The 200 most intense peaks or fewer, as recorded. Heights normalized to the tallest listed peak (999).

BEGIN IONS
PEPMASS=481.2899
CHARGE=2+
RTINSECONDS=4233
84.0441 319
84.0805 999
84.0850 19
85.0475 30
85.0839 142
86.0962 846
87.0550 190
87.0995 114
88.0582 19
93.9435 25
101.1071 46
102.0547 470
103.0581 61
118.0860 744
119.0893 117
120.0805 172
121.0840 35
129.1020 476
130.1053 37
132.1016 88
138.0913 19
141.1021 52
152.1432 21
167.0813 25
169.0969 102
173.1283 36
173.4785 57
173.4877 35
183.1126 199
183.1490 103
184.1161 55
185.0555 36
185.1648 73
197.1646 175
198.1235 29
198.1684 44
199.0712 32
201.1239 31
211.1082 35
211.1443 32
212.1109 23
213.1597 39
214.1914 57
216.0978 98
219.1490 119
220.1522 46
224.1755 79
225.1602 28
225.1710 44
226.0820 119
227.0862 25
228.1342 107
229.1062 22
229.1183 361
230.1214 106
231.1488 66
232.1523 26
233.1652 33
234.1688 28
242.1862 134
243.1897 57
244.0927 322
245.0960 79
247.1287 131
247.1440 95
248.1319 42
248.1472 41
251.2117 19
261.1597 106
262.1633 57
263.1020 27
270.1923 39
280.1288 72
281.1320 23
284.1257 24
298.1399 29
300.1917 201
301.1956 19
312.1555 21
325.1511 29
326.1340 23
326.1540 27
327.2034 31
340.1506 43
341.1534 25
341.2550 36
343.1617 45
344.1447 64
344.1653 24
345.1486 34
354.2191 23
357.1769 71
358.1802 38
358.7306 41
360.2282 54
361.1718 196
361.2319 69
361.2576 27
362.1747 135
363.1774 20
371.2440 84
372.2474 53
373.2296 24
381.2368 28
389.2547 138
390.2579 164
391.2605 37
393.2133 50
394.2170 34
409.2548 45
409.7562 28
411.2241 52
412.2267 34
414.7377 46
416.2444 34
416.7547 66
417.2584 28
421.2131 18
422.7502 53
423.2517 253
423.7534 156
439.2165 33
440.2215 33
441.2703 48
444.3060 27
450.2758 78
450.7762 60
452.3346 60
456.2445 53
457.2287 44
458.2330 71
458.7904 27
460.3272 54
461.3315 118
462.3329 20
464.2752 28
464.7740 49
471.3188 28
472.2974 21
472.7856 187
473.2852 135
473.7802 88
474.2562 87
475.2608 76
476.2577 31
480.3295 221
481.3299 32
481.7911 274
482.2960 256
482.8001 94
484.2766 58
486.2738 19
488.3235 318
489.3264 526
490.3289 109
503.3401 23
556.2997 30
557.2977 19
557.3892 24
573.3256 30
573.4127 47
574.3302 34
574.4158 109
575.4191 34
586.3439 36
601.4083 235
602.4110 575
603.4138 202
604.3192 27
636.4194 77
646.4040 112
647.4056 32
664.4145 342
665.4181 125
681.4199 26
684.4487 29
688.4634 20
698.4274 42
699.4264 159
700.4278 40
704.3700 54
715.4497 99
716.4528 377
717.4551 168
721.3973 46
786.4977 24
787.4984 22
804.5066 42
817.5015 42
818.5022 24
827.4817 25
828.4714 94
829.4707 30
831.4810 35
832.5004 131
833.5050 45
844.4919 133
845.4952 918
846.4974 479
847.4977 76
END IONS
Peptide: KLFVINEV
Confidence: very strong, 99%
PTMs: none | Precursor mass error: +0.9 ppm | Explained intensity: 36% | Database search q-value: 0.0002 | Organism: Homo sapiens | Observed mass: 960.565 Da | Order not fixed by the main ion series: K1-L2
Annotation: 84.0441 (imm E-18) | 84.0805 (imm K-17) | 85.0475 (imm E-18 M+1) | 85.0839 (imm K-17 M+1) | 86.0962 (imm L/I) | 87.0550 (imm N) | 87.0995 (imm L/I M+1) | 88.0582 (imm N M+1) | 101.1071 (a1) | 102.0547 (imm E) | 103.0581 (imm E M+1) | 118.0860 (y1) | 119.0893 (y1 M+1) | 120.0805 (imm F) | 121.0840 (imm F M+1) | 214.1914 (a2) | 224.1755 (b2-18) | 225.1602 (b2-17) | 229.1183 (y2-18) | 230.1214 (y2-18 M+1) | 242.1862 (b2) | 247.1287 (y2) | 248.1319 (y2 M+1) | 327.2034 (VIN internal) | 343.1617 (y3-18) | 344.1447 (y3-17) | 345.1486 (y3-17 M+1) | 357.1769 (INE internal) | 358.1802 (INE internal M+1) | 360.2282 (LFV internal) | 361.1718 (y3) | 361.2576 (a3) | 371.2440 (b3-18) | 389.2547 (b3) | 422.7502 (b7^2+) | 456.2445 (y4-18) | 457.2287 (y4-17) | 460.3272 (a4) | 474.2562 (y4) | 488.3235 (b4) | 556.2997 (y5-17) | 557.2977 (y5-17 M+1) | 573.3256 (y5) | 573.4127 (a5) | 601.4083 (b5) | 698.4274 (b6-17) | 715.4497 (b6) | 844.4919 (b7)

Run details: Organism of origin: Homo sapiens. Sample conditions: run type: fraction series; strain: SK-N-MC expressing HLA-A*02:01; material: cells; health: Ewing sarcoma; treatment: interferon gamma; dose: 100 IU/mL; time: 24 h; extract: HLA class I peptides (bb7.2 immunoprecipitation); fraction: 4. There was no protease digestion in this experiment. Run on Orbitrap Fusion, fragmented with HCD.